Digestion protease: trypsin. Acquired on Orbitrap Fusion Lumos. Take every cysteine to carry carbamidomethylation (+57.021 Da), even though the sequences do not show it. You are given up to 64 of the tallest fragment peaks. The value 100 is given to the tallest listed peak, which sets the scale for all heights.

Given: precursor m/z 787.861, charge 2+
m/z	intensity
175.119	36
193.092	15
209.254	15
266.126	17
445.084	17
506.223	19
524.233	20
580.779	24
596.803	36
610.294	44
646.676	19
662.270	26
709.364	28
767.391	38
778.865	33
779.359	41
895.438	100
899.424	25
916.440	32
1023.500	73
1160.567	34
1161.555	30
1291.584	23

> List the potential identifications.
1. EGPMHQWVSYQGR (secure)

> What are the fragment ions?
y1 at 175.119, int(HQ) at 266.126, y9^2 at 580.779, y5 at 610.294, b6-H2O at 662.270, y6 at 709.364, parent-H2O^2 at 778.865, parent-NH3^2 at 779.359, y7 at 895.438, y8 at 1023.500, y9 at 1160.567, y10 at 1291.584

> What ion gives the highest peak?
Assignment for m/z 895.438: y7, i.e. the last 7 residues (WVSYQGR), charge 1+.